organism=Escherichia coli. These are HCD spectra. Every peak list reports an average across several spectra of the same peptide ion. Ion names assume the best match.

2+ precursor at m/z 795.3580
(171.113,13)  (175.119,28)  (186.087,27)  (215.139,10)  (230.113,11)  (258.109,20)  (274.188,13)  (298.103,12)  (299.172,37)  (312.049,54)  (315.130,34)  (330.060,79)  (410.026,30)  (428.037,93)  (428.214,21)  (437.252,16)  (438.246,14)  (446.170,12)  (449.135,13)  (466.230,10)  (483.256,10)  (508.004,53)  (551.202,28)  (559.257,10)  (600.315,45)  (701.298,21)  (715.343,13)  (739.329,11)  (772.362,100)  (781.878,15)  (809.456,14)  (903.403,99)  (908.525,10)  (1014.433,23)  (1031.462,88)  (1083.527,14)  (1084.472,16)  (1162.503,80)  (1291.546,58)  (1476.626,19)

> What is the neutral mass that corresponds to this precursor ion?
Multiplying (m/z − 1.00728) by 2 gives a neutral mass of 1588.701 Da.

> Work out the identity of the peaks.
  175.119 y1 +R
  274.188 y2 +V
  437.252 y3 +Y
  600.315 y4 +Y
  715.343 y5 +D
  772.362 y6 +G
  903.403 y7 +M
  1031.462 y8 +Q
  1162.503 y9 +M
  1291.546 y10 +E
  1476.626 y12 +GQ
  171.113 b2 +IG
  299.172 b3 +Q
  428.214 b4 +E
  559.257 b5 +M
  1014.433 y8-17
  701.298 y11-18^2+
  186.087 internal GQ
  230.113 internal QE-28
  258.109 internal QE
  315.130 internal GQE
  446.170 internal GQEM

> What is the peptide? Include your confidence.
IGQEMQMGDYYVR
Reliability: 0.99